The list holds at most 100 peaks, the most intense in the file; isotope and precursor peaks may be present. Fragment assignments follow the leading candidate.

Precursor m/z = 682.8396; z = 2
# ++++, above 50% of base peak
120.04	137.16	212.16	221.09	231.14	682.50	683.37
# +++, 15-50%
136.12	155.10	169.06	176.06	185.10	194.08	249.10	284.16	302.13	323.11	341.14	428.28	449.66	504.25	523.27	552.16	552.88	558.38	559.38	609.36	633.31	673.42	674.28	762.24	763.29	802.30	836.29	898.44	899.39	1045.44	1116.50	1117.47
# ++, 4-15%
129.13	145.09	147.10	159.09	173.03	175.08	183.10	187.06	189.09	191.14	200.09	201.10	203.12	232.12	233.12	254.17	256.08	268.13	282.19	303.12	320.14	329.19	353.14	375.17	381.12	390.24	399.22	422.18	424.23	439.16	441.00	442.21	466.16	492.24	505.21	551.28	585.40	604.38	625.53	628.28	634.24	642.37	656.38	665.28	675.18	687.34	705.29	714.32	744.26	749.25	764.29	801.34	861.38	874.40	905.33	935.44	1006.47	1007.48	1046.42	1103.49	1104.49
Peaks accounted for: Imm-Y = 136.12, y(1)-H2O = 137.16, y(1) = 155.10, y(2)-H2O = 194.08, y(2) = 212.16, a(2) = 221.09, b(2)-H2O = 231.14, b(2) = 249.10, b(3)-H2O or b(5)++ = 302.13, b(3) = 320.14, y(3)-H2O = 323.11, y(3) = 341.14, a(4) = 439.16, y(7)++ = 449.66, y(4) = 504.25, y(8)++ = 523.27, y(10)++ = 609.36, y(5) = 633.31, b(6)-H2O = 714.32, y(6)-H2O = 744.26, y(6) = 762.24, y(6) iso1 = 763.29, b(7) = 861.38, y(7) = 898.44, y(7) iso1 = 899.39, b(8)-H2O = 1006.47, b(8)-NH3 = 1007.48, y(8) = 1045.44, y(8) iso1 = 1046.42, y(9) = 1116.50, y(9) iso1 = 1117.47
Assignment: FTAFK[Label:13C(6)15N(2)]EEYEGK[Label:13C(6)15N(2)]
Match confidence: very strong
Elemental formula: C51[13C]12H89N9[15N]4O20; Precursor error: +1.1 ppm; Explained intensity: 44%; Bond coverage: 10 of 10; Protein match: Cleavage stimulation factor subunit 3 (CSTF3, Q12996); Location: 509-519; Neutral mass: 1363.665 Da; Order not shown by the fragments: none

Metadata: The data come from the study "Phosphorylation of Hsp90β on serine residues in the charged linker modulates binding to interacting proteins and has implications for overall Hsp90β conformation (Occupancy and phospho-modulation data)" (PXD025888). Species: Homo sapiens. The peptides were measured on Orbitrap Fusion. Fragment masses are of low resolution, good to about 0.5 m/z.